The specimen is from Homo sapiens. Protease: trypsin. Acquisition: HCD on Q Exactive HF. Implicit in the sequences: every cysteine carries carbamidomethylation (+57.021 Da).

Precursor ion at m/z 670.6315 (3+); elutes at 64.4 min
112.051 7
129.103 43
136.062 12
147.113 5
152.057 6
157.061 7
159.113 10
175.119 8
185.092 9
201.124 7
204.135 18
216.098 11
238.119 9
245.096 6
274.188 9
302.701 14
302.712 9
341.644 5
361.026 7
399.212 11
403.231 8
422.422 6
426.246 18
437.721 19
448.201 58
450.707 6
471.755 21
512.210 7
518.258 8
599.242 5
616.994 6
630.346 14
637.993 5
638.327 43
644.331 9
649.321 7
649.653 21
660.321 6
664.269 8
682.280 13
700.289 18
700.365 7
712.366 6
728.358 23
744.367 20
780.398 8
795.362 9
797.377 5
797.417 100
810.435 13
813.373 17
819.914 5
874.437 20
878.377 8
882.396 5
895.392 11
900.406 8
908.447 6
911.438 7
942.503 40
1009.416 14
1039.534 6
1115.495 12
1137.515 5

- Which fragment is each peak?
  175.119	y1
274.188	y2
403.231	y3
518.258	y4
895.392	y7
448.201	y7²⁺
512.210	b5
599.242	b6
700.289	b7
813.373	b8
900.406	b9
450.707	b9²⁺
1115.495	b11
700.365	y6-H3PO4
797.417	y7-H3PO4
399.212	y7-H3PO4²⁺
682.280	b7-H2O
341.644	b7-H2O²⁺
795.362	b8-H2O
882.396	b9-H2O

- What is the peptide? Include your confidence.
  GHSETSTLSSQPS(ph)IDEVR
How sure: confident, 99%
Alternative assignments: none

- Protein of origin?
  UPF0606 protein KIAA1549L (KIAA1549L, Q6ZVL6), residues 1534 to 1551.

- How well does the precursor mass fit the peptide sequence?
  Using the theoretical m/z of 670.6319, one obtains an error of -0.6 ppm.

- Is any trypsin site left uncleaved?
  Zero missed sites.

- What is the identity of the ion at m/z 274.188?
  Ion y2 is the peak at m/z 274.188: the last 2 residues (VR), charge 1+.